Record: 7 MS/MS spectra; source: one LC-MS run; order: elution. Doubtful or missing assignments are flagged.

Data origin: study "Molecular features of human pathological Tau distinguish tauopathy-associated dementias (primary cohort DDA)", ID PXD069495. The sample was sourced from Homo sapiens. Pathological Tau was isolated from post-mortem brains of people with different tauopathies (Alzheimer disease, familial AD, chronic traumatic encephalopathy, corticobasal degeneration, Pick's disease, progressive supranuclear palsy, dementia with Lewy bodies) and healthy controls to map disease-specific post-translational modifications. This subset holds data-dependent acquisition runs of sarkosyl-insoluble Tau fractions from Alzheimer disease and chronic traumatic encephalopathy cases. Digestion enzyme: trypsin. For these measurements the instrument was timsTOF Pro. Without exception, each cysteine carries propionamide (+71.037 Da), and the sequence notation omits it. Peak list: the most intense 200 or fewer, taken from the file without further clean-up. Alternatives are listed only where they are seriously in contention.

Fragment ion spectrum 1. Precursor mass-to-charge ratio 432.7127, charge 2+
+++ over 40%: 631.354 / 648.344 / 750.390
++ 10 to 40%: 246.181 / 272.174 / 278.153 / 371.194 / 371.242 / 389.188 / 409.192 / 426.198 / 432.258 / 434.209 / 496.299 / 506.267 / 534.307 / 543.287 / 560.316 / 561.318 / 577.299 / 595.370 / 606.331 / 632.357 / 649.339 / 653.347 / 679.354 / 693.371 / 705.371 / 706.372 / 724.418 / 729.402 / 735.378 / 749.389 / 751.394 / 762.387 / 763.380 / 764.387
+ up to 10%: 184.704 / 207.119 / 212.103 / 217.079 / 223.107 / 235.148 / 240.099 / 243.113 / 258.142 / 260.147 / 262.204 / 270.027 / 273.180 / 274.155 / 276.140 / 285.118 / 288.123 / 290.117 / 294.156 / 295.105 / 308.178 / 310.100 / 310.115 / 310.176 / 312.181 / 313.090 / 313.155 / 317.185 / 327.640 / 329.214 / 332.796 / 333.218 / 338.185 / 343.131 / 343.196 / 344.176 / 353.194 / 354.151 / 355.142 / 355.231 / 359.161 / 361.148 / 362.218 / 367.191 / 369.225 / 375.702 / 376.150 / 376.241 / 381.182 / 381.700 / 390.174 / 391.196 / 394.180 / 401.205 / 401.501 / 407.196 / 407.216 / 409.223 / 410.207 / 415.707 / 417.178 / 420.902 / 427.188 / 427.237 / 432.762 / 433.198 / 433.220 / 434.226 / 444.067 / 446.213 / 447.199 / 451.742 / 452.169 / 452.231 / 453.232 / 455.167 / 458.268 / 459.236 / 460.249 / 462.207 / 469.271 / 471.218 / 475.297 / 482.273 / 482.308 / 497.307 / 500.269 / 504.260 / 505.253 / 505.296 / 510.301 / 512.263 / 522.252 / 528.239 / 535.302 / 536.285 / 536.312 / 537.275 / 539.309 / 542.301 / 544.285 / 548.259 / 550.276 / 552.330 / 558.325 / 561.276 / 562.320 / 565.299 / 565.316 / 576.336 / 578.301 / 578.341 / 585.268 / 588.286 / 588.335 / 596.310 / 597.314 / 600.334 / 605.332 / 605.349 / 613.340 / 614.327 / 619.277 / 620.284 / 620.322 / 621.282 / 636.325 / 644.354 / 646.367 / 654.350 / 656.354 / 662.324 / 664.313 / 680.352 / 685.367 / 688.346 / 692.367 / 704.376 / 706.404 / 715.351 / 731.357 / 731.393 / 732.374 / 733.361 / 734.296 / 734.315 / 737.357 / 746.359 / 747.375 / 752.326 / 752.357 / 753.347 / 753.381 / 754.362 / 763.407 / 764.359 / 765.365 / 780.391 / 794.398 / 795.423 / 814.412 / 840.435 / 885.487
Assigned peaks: 278.153 [y2 +MK], 407.196 [y3 +E], 506.267 [y4 +V], 577.299 [y5 +A], 648.344 [y6 +A], 763.380 [y7 +D], 288.123 [b3 +TDA], 359.161 [b4 +A], 260.147 [y2-H2O], 389.188 [y3-H2O], 390.174 [y3-NH3], 746.359 [y7-NH3], 578.301 [y5 isotope], 764.387 [y7 isotope]
Best hit: TDAAVEMK
Probability correct: 0.90
Modified residues: none
Monoisotopic mass: 863.4059 Da
Taxon: Homo sapiens

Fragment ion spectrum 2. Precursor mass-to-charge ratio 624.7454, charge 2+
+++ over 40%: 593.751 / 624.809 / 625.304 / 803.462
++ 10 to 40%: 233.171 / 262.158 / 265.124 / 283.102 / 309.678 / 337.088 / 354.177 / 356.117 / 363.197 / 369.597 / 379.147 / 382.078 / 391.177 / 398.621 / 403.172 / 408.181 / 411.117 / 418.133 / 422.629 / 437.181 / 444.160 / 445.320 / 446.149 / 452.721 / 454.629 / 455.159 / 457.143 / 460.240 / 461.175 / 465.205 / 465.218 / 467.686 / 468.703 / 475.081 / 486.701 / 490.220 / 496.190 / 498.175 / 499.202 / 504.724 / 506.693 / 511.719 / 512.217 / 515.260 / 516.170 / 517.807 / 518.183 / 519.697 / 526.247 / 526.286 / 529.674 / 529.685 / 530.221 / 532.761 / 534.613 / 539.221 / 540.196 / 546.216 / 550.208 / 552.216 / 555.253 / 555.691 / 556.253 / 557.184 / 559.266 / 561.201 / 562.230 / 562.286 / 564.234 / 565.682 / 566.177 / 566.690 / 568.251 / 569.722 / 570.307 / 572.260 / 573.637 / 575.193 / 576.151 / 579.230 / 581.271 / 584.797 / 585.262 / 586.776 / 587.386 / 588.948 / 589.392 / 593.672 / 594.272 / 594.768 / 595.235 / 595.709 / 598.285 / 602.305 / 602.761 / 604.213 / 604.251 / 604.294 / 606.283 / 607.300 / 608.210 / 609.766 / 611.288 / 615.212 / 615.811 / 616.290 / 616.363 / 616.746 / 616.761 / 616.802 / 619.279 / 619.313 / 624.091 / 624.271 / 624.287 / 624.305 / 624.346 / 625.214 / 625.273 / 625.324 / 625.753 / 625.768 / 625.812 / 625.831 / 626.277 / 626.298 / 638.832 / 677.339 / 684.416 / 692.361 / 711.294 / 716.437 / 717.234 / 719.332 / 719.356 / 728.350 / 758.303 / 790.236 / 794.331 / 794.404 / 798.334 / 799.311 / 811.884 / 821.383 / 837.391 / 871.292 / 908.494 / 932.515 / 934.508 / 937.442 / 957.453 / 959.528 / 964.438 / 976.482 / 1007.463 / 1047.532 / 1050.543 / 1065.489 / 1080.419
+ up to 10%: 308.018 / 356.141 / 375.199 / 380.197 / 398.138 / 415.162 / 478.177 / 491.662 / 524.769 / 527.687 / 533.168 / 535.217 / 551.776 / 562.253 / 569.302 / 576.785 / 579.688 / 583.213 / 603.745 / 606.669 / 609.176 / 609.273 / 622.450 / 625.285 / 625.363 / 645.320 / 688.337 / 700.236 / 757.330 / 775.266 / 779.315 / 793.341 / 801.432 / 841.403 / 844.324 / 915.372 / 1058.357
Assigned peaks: no ion series assigned
Best hit: no peptide assigned

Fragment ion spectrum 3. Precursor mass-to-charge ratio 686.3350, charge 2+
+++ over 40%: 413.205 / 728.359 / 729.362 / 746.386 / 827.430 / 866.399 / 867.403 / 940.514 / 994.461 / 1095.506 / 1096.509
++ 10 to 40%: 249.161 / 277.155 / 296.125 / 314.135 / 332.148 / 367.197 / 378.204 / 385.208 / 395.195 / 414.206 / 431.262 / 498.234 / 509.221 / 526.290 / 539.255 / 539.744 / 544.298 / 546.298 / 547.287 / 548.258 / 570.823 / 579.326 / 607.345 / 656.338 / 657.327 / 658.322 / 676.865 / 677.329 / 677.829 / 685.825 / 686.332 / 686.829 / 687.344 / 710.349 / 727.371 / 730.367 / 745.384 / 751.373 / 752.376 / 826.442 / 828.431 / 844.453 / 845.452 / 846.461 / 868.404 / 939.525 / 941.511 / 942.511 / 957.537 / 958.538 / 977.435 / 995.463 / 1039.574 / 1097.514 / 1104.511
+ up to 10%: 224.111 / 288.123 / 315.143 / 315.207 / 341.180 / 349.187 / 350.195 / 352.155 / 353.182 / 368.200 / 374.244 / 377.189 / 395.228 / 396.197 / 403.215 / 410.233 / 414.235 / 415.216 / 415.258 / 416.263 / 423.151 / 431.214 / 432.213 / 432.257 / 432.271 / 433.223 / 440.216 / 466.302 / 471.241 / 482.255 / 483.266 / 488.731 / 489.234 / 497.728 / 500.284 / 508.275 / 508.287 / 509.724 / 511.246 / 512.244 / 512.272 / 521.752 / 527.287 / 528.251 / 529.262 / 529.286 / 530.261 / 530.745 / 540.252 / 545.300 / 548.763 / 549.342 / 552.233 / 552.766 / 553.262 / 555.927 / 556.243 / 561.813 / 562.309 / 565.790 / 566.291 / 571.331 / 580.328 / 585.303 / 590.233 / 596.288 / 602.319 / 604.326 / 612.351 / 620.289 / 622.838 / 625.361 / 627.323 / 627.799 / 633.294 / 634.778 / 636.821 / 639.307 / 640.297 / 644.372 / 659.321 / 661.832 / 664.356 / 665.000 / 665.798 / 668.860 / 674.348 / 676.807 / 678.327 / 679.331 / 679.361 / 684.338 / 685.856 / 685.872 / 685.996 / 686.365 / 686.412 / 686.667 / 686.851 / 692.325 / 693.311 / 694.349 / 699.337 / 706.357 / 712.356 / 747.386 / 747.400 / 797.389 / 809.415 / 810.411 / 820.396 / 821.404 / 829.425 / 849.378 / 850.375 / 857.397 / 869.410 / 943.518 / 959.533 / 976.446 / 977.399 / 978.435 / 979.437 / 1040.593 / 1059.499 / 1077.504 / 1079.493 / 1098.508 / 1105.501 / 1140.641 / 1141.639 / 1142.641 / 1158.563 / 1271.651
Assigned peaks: no ion series assigned
Best hit: not identified

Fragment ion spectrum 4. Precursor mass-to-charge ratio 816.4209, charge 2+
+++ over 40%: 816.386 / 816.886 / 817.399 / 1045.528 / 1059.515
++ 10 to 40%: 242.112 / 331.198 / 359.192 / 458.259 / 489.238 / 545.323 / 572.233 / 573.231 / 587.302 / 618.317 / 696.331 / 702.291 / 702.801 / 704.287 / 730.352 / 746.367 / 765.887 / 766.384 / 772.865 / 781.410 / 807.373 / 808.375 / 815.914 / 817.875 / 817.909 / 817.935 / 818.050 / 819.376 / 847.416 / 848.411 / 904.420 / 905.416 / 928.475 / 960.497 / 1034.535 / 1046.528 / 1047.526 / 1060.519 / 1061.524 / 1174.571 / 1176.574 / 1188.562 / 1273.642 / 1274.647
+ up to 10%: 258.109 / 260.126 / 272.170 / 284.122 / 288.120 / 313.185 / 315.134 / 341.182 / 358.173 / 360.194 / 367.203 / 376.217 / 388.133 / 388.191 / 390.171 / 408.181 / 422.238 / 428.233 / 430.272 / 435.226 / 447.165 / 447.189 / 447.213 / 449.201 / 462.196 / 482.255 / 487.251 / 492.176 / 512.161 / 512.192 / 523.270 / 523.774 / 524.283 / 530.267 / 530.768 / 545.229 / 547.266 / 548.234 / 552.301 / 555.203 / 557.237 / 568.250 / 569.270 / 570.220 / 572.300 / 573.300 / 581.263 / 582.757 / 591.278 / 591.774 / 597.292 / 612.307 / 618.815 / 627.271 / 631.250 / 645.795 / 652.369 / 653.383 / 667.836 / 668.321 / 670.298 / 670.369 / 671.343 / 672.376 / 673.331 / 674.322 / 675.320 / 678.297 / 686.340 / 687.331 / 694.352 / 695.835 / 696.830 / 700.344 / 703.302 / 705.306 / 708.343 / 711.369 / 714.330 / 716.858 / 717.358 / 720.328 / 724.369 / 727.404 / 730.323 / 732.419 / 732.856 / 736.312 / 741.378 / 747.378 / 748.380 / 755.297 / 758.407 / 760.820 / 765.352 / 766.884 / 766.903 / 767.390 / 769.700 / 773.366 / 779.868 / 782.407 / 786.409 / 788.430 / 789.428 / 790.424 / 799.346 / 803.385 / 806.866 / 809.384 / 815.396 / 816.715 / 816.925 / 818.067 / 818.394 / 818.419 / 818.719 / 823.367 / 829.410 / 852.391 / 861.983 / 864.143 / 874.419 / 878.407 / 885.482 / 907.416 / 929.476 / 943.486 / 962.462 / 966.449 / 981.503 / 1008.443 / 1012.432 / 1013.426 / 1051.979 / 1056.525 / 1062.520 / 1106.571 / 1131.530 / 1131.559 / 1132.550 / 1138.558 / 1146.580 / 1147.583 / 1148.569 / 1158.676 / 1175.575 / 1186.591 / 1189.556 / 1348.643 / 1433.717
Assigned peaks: no ion series assigned
Best hit: no reliable match
Several fragments fit a peptide of similar m/z: SSALQWLTPEQTSGK [z=2] - 359.192 [b4], 487.251 [b5], 673.331 [b6], 746.367 [y7], 786.409 [b7], 847.416 [y8], 960.497 [y9], 1146.580 [y10]

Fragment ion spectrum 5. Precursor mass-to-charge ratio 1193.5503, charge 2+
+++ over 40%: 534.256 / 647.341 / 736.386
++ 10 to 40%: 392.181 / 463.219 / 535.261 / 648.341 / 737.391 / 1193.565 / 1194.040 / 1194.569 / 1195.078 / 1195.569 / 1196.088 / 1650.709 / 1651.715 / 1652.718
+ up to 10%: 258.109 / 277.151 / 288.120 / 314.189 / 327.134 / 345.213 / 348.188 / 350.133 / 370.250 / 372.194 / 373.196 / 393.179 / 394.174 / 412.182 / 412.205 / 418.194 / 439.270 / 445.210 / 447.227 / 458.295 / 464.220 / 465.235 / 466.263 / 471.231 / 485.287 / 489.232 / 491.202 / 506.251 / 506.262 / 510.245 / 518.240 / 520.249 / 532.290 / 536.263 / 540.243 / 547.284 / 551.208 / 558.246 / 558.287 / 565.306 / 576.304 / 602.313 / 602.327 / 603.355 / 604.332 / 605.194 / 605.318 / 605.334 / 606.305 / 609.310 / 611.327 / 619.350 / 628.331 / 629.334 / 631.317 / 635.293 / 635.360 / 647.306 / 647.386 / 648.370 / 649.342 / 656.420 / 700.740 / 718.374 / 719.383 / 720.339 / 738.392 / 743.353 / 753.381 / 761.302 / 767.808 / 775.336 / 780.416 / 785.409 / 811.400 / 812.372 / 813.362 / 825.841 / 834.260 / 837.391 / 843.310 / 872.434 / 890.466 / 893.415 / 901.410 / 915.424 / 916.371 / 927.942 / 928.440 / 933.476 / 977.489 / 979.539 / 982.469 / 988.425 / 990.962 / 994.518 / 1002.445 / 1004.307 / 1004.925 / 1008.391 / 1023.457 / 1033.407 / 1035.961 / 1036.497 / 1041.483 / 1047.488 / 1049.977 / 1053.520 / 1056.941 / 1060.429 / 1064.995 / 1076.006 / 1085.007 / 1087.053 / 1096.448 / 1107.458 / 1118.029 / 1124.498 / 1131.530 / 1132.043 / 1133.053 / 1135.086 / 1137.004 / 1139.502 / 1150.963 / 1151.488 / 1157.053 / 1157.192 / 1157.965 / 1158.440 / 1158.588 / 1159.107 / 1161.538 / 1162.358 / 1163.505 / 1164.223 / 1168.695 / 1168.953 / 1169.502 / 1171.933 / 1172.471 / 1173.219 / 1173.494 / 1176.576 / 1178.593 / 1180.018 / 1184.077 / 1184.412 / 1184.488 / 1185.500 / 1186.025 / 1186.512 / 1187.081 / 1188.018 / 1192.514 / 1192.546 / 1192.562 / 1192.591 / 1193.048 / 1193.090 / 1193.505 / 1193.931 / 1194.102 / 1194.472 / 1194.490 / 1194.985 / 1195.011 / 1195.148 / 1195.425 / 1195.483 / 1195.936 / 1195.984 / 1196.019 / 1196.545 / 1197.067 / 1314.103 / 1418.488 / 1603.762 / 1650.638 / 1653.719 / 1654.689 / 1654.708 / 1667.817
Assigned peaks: no ion series assigned
Best hit: unidentified

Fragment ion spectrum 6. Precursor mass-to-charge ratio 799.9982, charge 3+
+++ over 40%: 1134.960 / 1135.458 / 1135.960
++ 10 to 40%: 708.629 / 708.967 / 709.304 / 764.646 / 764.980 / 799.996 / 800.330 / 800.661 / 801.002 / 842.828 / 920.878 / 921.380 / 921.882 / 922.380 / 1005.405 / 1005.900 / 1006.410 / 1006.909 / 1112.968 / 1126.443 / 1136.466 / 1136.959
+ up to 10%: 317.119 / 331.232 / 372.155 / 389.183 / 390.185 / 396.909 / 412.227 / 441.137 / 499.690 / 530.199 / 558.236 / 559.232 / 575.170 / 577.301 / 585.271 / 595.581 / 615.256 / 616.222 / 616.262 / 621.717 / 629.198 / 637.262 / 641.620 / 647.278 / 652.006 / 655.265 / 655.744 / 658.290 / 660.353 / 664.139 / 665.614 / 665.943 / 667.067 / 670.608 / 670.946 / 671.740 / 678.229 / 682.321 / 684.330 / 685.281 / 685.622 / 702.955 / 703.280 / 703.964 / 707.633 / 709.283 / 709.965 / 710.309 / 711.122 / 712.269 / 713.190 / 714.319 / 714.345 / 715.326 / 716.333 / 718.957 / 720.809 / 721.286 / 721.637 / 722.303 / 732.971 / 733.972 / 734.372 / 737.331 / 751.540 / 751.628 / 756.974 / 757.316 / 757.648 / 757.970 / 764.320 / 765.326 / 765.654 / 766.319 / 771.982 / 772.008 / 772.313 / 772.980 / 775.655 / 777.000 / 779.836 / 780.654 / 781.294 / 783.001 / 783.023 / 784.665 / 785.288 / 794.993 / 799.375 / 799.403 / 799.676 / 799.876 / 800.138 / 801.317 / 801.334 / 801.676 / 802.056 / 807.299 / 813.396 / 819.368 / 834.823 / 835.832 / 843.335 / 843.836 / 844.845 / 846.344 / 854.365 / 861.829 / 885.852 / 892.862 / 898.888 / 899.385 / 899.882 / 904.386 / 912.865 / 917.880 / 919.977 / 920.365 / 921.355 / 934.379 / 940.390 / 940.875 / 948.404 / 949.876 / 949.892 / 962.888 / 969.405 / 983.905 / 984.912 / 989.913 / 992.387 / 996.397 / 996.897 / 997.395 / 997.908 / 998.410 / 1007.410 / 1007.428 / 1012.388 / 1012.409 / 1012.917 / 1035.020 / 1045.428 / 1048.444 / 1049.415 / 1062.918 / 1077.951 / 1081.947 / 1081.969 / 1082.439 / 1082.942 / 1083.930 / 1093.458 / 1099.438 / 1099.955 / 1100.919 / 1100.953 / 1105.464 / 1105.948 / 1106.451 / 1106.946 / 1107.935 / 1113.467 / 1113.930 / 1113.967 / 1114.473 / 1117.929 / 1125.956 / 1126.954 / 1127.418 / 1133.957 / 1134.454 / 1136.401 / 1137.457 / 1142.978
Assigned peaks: no ion series assigned
Best hit: none found

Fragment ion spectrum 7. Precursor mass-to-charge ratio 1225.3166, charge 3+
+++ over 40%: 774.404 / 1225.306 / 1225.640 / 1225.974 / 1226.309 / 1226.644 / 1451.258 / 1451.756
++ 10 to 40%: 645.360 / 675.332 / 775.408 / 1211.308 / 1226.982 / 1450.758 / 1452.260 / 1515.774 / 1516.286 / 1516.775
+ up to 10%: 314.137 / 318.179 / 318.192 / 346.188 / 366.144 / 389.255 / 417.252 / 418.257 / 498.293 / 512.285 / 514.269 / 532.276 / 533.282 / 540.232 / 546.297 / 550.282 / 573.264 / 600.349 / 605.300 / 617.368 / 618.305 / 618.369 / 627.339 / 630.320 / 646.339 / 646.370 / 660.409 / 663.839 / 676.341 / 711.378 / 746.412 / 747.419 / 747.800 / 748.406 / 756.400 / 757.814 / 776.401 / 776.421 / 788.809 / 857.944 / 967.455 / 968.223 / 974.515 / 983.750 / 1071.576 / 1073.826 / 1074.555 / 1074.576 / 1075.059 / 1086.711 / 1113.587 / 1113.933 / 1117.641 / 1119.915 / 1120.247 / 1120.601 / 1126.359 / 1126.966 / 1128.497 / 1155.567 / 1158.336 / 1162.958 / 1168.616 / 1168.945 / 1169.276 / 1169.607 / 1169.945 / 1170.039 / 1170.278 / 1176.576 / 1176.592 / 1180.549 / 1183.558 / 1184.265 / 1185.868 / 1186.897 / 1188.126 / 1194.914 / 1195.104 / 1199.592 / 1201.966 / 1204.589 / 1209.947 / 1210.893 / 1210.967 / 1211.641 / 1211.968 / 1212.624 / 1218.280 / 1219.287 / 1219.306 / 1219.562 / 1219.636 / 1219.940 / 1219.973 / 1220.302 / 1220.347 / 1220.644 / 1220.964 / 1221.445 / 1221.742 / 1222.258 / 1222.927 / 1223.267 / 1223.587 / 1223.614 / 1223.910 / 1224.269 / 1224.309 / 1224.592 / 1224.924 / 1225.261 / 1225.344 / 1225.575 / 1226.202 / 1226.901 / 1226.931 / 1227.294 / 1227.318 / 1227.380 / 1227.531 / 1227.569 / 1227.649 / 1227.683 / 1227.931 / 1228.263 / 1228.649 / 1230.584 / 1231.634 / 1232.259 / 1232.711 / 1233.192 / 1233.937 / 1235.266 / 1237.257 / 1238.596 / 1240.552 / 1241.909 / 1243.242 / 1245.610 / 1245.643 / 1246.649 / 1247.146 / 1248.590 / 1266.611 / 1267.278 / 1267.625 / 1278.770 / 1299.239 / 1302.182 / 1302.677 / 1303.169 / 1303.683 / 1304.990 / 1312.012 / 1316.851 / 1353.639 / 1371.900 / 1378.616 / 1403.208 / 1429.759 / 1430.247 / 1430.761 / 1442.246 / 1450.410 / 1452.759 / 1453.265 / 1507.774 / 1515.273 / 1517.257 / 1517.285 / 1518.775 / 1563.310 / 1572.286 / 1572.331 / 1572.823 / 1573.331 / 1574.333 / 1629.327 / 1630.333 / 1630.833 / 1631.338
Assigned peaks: 618.305 [y6], 675.332 [y7 +G], 774.404 [y8 +V], 1231.634 [y24++], 1450.758 [b28++], 756.400 [y8-H2O], 1515.273 [y30-H2O++], 1515.774 [y30-NH3++], 1572.286 [y31-NH3++], 1442.246 [b28-NH3++], 1219.306 [p-H2O+++], 318.179 [internal LFG], 676.341 [y7 isotope], 775.408 [y8 isotope], 1219.636 [p-H2O+++ isotope], 1219.973 [p-H2O+++ 2nd isotope], 1220.302 [p-H2O+++ 3rd isotope], 1451.258 [b28++ isotope], 1451.756 [b28++ 2nd isotope], 1452.260 [b28++ 3rd isotope], 1516.286 [y30-NH3++ isotope], 1516.775 [y30-NH3++ 2nd isotope], 1517.285 [y30-NH3++ 3rd isotope]
Best hit: GVLLMLFGGVPKTTGEGTSLRGDINVCIVGDPSTAK
Probability correct: 0.50
Close rivals: VGVSSKPDSSPVLSPGNKAKPDDHRSRPGRPASYK - 0.10; anything else - 0.40
More than one peptide fits the precursor and some of the fragments.